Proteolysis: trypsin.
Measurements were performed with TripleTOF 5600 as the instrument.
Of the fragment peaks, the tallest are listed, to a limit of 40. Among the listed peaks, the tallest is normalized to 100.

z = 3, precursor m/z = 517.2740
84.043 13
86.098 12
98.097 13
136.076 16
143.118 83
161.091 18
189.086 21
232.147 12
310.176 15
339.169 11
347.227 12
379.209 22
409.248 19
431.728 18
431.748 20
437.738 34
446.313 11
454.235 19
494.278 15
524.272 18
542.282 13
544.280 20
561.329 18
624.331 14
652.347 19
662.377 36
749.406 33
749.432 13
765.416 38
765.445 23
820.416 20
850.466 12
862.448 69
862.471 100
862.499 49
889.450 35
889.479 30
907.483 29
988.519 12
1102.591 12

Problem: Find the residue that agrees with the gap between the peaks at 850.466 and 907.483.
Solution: The gap comes to 57.017. The residue that fits is glycine (G), residue mass 57.021.

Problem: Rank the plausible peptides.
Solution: TSQLNVGTSTDVSLK
Conf.: high, 99%
Other possibilities: none close

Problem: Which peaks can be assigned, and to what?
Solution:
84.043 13 ?
86.098 12 imm. L/I
98.097 13 ?
136.076 16 ?
143.118 83 ?
161.091 18 a2
189.086 21 b2
232.147 12 ?
310.176 15 ?
339.169 11 ?
347.227 12 y3
379.209 22 ?
409.248 19 ?
431.728 18 ?
431.748 20 ?
437.738 34 ?
446.313 11 ?
454.235 19 y9++
494.278 15 ?
524.272 18 ?
542.282 13 ?
544.280 20 b5
561.329 18 y5
624.331 14 ?
652.347 19 ?
662.377 36 y6
749.406 33 y7
749.432 13 ?
765.416 38 ?
765.445 23 ?
820.416 20 ?
850.466 12 y8
862.448 69 ?
862.471 100 ?
862.499 49 ?
889.450 35 y9-H2O
889.479 30 ?
907.483 29 y9
988.519 12 y10-H2O
1102.591 12 y11-H2O